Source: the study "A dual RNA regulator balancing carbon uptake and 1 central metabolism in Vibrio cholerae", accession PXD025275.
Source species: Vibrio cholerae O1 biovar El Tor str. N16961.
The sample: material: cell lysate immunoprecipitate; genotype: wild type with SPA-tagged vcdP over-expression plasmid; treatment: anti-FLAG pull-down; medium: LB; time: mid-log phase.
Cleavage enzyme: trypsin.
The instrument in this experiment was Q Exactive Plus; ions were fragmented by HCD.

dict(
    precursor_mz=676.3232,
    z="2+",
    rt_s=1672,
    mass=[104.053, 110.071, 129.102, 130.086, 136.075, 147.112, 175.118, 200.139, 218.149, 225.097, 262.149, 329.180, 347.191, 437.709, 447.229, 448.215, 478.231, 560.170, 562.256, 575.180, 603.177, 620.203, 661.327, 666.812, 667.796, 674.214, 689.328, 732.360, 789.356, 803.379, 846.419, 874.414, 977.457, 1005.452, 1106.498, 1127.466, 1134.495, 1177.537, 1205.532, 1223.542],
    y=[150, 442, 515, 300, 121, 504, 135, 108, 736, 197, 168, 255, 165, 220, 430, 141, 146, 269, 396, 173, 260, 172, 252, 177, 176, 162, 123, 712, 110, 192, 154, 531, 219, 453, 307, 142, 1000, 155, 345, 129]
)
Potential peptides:
#1 FRQEQNAMEAK - confident, 99%
Monoisotopic mass: 1350.6350 Da | Intensity explained: 58%
Annotation: 1134.50 (b9); 218.15 (y2); 874.41 (b7); 129.10 (y1-18); 147.11 (y1); 1005.45 (b8); 1205.53 (b10); 1106.50 (a9); 130.09 (y1-17); 329.18 (y3-18); 437.71 (b7^2); 977.46 (a8); 803.38 (b6); 347.19 (y3); 1177.54 (a10); 846.42 (a7); 104.05 (immonium M); 478.23 (y4); 689.33 (b5); 200.14 (y2-18)